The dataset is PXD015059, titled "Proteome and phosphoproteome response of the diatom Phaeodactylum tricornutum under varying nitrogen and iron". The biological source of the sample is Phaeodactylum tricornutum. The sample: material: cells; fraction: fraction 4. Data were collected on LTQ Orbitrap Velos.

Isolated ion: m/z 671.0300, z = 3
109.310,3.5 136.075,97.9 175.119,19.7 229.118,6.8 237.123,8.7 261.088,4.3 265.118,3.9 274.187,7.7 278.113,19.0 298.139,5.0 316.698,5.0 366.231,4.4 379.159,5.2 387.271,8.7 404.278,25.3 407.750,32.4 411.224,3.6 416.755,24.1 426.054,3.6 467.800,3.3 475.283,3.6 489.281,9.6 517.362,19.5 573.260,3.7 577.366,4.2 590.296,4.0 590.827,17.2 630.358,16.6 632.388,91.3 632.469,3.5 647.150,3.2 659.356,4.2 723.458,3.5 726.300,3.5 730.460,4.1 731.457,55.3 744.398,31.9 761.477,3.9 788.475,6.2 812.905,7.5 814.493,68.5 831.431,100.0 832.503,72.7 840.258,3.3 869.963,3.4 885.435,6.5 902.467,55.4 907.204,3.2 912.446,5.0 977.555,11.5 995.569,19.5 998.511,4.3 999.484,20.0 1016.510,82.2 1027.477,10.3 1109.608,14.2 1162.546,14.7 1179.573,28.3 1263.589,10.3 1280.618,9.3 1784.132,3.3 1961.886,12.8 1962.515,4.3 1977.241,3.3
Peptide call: [+304.2054]-VLDVTYNASNNELVR
Confidence: 99%
Chemical formula: C80[13C]7H143N24[15N]O29 | Theoretical neutral mass: 2010.0689 Da | Precursor mass error: -0.3 ppm | Share of listed intensity explained: 81% | Backbone bonds with an ion: 13 of 14 | Neutral mass: 2010.068 Da
Fragment matches: {"136.075": "imm. Y", "175.119": "y1", "229.118": "internal LD", "237.123": "internal TY-CO", "265.118": "internal TY", "274.187": "y2", "278.113": "internal YN", "379.159": "internal TYN", "387.271": "y3", "404.278": "b1", "517.362": "b2", "590.296": "y10++", "630.358": "y5", "632.388": "b3", "731.457": "b4", "744.398": "y6", "814.493": "b5-H2O", "831.431": "y7", "832.503": "b5", "885.435": "y8-NH3", "902.467": "y8", "977.555": "b6-H2O", "995.569": "b6", "999.484": "y9-NH3", "1016.510": "y9", "1109.608": "b7", "1162.546": "y10-NH3", "1179.573": "y10", "1263.589": "y11-NH3", "1280.618": "y11"}